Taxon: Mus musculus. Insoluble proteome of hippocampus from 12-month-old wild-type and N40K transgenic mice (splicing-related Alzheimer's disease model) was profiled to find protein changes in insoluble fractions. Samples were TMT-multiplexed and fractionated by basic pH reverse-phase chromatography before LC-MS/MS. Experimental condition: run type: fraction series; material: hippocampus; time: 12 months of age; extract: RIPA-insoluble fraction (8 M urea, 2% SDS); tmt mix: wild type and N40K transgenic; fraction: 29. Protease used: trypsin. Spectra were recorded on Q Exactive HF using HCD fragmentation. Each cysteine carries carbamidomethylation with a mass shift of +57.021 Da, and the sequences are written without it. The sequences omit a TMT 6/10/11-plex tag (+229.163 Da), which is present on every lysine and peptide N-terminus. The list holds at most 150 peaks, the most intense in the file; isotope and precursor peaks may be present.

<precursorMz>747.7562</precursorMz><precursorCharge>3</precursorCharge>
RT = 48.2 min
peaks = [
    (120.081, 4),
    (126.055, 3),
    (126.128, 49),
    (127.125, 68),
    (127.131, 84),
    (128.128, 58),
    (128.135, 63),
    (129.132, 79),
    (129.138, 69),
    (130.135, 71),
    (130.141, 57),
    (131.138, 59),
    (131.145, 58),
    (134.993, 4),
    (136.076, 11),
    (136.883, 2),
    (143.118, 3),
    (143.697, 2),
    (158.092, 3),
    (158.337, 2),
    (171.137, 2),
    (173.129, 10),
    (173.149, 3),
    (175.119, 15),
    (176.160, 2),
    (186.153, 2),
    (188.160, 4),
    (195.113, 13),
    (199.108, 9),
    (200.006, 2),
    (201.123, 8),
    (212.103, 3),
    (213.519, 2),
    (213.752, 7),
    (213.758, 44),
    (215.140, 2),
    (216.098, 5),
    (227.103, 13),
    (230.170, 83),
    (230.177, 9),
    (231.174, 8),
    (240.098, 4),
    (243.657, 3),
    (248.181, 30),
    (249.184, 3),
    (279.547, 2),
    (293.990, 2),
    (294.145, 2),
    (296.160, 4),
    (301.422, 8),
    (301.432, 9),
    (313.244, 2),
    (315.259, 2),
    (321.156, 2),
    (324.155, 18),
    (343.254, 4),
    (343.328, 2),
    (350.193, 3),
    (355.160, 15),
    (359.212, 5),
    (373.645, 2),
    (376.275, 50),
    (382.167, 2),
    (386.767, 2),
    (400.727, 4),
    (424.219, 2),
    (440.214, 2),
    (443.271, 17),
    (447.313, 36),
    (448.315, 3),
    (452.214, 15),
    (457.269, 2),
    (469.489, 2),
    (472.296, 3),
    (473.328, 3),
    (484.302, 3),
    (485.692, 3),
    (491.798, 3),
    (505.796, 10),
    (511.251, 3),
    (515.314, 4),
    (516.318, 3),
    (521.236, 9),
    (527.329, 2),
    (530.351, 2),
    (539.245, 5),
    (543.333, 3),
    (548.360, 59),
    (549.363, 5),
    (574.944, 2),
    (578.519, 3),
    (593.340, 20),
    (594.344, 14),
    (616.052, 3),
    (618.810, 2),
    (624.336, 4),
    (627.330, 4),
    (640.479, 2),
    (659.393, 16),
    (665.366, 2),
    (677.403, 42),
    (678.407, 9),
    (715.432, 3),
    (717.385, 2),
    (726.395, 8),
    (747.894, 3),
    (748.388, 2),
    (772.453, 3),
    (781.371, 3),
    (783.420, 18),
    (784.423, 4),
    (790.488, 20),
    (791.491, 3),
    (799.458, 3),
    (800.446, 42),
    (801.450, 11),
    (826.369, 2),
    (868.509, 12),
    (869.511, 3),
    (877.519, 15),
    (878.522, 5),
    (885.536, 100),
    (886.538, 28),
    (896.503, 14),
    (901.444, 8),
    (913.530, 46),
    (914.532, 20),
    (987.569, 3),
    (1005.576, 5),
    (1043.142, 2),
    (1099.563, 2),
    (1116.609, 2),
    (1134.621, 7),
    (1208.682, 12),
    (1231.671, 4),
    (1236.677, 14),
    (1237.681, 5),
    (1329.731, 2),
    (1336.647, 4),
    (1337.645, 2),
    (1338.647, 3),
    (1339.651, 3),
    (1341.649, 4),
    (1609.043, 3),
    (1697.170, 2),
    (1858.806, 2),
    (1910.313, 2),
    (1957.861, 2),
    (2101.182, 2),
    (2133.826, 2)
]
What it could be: {"EREVGIPPEQSLETAK": "99%"}
Mods: only the fixed ones
Monoisotopic mass: 2240.2418 Da
Mass error: +2.2 ppm
Explained intensity: 79%
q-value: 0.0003
Neutral mass: 2240.247 Da
Residues the ladder does not order: V4-G5
Fragment matches: tag reporter (126.13); tag reporter (127.13); tag reporter (127.13); tag reporter (128.13); tag reporter (128.14); tag reporter (129.13); tag reporter (129.14); tag reporter (130.14); tag reporter (130.14); tag reporter (131.14); tag reporter (131.15); internal-SL-CO (173.13); internal-PP (195.11); internal-PE-CO (199.11); internal-SL (201.12); internal-QS (216.10); internal-PE (227.10); tag ion (230.17); tag ion 13C (231.17); internal-PPE (324.16); internal-PEQ (355.16); b1 (359.21); y1 (376.28); b5++ (400.73); y2 (447.31); y2 13C (448.32); internal-PPEQ (452.21); b6++ (457.27); b7++ (505.80); b2 (515.31); b2 13C (516.32); y3-H2O (530.35); internal-PPEQS (539.25); y3 (548.36); y3 13C (549.36); b3-NH3 (627.33); y4-H2O (659.39); y4 (677.40); y4 13C (678.41); b11-H2O++ (717.39); a5 (772.45); b5-NH3 (783.42); b5-NH3 13C (784.42); y5 (790.49); y5 13C (791.49); y13++ (799.46); b5 (800.45); b5 13C (801.45); y6 (877.52); y6 13C (878.52); a6 (885.54); a6 13C (886.54); b6-NH3 (896.50); b6 (913.53); b6 13C (914.53); y7-H2O (987.57); y7 (1005.58); y8-H2O (1116.61); y8 (1134.62); a9 (1208.68); y9 (1231.67); b9 (1236.68); b9 13C (1237.68)